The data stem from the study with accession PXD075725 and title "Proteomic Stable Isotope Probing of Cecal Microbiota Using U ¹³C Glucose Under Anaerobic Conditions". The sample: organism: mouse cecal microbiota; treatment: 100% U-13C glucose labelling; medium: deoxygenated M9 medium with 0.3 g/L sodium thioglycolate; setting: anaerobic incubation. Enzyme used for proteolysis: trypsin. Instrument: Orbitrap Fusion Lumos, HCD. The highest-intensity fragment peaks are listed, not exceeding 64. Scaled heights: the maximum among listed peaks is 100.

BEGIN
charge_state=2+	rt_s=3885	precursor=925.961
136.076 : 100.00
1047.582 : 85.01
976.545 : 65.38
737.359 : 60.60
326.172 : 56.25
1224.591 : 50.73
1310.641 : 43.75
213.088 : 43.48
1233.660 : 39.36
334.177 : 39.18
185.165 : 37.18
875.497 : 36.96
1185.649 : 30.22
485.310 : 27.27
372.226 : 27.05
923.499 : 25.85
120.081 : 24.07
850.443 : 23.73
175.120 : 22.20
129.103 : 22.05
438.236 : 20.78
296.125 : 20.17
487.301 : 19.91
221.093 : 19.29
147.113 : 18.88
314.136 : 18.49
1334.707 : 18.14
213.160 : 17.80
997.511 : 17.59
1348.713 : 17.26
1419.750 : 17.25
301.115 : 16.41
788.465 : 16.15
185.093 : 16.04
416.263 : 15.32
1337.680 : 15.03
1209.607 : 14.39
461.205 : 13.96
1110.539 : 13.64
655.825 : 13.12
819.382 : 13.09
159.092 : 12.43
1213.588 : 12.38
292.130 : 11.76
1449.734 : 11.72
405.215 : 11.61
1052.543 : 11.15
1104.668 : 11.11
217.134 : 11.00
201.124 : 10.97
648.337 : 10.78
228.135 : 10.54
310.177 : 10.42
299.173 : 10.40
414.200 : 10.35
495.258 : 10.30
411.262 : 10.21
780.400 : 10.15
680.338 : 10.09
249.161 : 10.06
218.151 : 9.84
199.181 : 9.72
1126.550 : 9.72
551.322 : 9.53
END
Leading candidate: STPDLIGDEPFQIYQK (90%)
Formula: C84H127N19O28 | Explained intensity: 20% | Bonds covered: 7 of 15 | Residues the ladder does not order: S1-L5, G7-D8, P10-Q12, Y14-Q15
What each peak is:
120.081  imm. F
129.103  y1-H2O
136.076  imm. Y
147.113  y1
438.236  y3
551.322  y4
923.499  y7
1052.543  y8
1224.591  y10
1337.680  y11
Probable second peptide in the scan: SSMQEAAQNDELYPSEFLGGQNAYK [z=3] - y2 310.177, y4 495.258, y6 680.338, y7 737.359, y8 850.443, y9 997.511, y10 1126.550, y11 1213.588, y12 1310.641